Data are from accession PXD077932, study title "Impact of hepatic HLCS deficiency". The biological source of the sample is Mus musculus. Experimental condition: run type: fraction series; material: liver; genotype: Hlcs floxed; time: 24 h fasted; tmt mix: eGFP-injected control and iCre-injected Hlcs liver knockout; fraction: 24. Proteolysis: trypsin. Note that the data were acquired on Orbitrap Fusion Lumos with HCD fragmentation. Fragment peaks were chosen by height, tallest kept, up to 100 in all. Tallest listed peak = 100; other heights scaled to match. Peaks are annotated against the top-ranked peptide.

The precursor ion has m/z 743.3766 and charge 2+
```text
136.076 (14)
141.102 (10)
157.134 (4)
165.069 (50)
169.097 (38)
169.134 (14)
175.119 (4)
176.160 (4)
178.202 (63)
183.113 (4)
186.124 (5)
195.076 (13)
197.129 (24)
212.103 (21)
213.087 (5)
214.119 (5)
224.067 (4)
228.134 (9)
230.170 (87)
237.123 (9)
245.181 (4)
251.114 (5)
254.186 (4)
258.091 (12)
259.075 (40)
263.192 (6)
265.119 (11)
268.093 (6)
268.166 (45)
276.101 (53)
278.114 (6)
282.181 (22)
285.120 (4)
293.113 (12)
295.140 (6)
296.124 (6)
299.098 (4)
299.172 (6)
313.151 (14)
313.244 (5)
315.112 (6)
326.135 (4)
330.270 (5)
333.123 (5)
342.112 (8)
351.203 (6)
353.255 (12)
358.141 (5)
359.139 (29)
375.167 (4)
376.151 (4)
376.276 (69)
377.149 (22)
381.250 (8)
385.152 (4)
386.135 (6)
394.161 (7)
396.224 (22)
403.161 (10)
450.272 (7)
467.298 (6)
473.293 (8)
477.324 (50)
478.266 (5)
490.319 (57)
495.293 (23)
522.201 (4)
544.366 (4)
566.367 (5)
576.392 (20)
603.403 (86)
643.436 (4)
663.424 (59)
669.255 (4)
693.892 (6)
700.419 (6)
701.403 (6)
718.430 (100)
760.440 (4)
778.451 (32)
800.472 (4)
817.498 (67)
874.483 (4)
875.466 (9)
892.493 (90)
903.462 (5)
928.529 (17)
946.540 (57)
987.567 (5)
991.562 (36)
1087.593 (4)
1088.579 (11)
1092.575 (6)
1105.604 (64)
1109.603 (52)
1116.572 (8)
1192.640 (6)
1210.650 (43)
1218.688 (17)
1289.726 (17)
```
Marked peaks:
  136.076 immonium Y
  212.103 b2-CH4SO
  230.170 intact tag
  258.091 b2-H2O
  259.075 b2-NH3
  276.101 b2
  313.151 b3-CH4SO
  359.139 b3-H2O
  376.151 int(TYE-H2O)
  376.276 y1
  377.149 b3
  394.161 int(TYE)
  473.293 y2-NH3
  490.319 y2
  522.201 b4-H2O
  603.403 y3
  669.255 b5
  700.419 y4-H2O
  701.403 y4-NH3
  718.430 y4
  800.472 y5-NH3
  817.498 y5
  928.529 y6-H2O
  946.540 y6
  1092.575 y7-NH3
  1109.603 y7
  1192.640 y8-H2O
  1210.650 y8
Peptide: M[Oxidation]QTYEVDLNK[TMT6plex]
P(correct): 0.99
Molecular formula: C61[13C]4H105N14[15N]O22S | Theoretical neutral mass: 1484.7384 Da | Share of listed intensity explained: 47% | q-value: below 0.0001 | Taxon: Mus musculus | Residues the ladder does not order: M1-Q2